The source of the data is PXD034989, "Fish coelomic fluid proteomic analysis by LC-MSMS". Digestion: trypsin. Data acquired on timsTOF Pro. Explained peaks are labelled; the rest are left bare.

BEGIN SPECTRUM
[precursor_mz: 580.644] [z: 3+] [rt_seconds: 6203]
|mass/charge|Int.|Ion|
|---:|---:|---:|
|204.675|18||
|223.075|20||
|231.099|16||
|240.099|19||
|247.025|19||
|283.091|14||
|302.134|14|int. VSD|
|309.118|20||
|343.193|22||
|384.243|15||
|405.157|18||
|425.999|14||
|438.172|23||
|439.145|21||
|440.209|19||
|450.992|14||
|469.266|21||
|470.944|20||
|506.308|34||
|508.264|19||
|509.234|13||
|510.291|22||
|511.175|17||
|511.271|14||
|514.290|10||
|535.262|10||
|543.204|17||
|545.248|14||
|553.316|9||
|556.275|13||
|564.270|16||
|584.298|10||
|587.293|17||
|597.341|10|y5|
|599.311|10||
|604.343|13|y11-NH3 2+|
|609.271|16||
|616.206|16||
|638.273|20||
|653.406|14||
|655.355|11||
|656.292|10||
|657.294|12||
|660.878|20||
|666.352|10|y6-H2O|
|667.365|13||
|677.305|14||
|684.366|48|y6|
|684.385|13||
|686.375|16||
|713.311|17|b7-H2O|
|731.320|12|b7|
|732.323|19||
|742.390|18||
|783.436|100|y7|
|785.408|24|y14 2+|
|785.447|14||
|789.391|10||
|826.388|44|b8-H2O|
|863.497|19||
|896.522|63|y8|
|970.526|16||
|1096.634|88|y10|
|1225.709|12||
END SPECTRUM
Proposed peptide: GISEEQSLLVSDVVHK (very likely)
Modifications: none; Matched intensity: 34%; Bonds covered: 7 of 15; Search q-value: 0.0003; Neutral mass: 1738.910 Da